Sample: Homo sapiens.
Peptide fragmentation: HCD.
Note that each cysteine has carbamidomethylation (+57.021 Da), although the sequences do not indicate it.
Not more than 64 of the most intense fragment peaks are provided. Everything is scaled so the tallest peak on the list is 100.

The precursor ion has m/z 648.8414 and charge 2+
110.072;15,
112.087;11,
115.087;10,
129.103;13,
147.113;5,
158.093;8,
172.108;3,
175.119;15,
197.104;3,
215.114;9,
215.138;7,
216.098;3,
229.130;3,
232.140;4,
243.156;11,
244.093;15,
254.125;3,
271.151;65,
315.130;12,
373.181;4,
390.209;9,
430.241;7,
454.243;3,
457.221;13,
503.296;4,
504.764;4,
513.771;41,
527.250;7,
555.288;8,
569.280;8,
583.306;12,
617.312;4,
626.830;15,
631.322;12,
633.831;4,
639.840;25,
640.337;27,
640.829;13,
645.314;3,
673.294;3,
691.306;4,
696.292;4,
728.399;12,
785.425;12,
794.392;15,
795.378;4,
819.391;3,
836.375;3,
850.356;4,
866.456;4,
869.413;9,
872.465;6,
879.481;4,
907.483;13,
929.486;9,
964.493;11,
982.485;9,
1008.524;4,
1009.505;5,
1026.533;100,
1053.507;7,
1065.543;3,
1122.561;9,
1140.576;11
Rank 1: GGRPGSGPQLGTGR, 99%
Elemental formula: C52H89N21O18
Theoretical neutral mass: 1295.6694 Da
Intensity explained: 66%
Protein's organism: Homo sapiens
Observed mass: 1295.668 Da
Order not fixed by the main ion series: G1-R3, P8-Q9
Interpreted peaks:
* 112.087 = immonium R-17
* 158.093 = y1-17
* 175.119 = y1
* 215.114 = y2-17
* 216.098 = internal GTG
* 232.140 = y2
* 243.156 = a3
* 254.125 = b3-17
* 271.151 = b3
* 373.181 = y4-17
* 390.209 = y4
* 454.243 = b10^2
* 503.296 = y5
* 504.764 = y11-18^2
* 513.771 = y11^2
* 569.280 = b7
* 583.306 = y12-17^2
* 639.840 = precursor-18^2
* 640.337 = precursor-17^2
* 728.399 = y7
* 785.425 = y8
* 794.392 = b9
* 872.465 = y9
* 879.481 = a10
* 907.483 = b10
* 929.486 = y10
* 964.493 = b11
* 1008.524 = y11-18
* 1009.505 = y11-17
* 1026.533 = y11
* 1065.543 = b12
* 1122.561 = b13